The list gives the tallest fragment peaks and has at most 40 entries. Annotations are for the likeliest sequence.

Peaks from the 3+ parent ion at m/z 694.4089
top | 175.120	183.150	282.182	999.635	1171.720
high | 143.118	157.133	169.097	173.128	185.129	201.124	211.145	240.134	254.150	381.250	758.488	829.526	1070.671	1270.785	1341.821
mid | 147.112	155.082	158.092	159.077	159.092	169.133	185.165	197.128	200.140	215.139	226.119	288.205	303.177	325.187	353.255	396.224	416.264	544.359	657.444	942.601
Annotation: y11 = 1171.72, internal PLA = 282.18, y9 = 999.64, y1 = 175.12, internal PL-CO = 183.15, y10 = 1070.67, b3-H2O = 254.15, y7 = 829.53, internal PL = 211.15, y13 = 1341.82, y12 = 1270.79, internal LS = 201.12, y6 = 758.49, internal PLAV = 381.25, internal LS-CO = 173.13, internal LA = 185.13, internal LA-CO = 157.13, y5 = 657.44, internal NPL = 325.19, internal NPLA = 396.22, y8 = 942.60, y4 = 544.36, b2 = 159.08, y3 = 416.26, internal TL-H2O = 197.13, internal TL = 215.14, y2 = 288.21, y1-NH3 = 158.09
Sequences that fit: {"GTLSGNPLAVTAGLATLKQLR": "99%"}
Modifications: none
Precursor error: +2.1 ppm
Share of listed intensity explained: 81%
Cleavages seen: 14 of 20
Taxon: Nitrospira moscoviensis
Observed mass: 2080.205 Da
Residues whose order the peaks leave open: G1-T2, L3-L8

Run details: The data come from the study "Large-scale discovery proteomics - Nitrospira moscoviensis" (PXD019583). Sample from Nitrospira moscoviensis. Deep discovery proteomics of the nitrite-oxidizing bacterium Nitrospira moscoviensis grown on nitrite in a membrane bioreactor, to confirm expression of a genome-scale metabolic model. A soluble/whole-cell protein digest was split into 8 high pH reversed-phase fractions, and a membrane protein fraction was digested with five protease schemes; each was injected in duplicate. The sample: strain: M-1; genome: NZ_CP011801.1; material: cells; medium: NOB mineral salts medium with nitrite; setting: membrane bioreactor, steady state; extract: membrane protein fraction (DDM solubilised). The protein sample was treated with trypsin for digestion. Run on Q Exactive.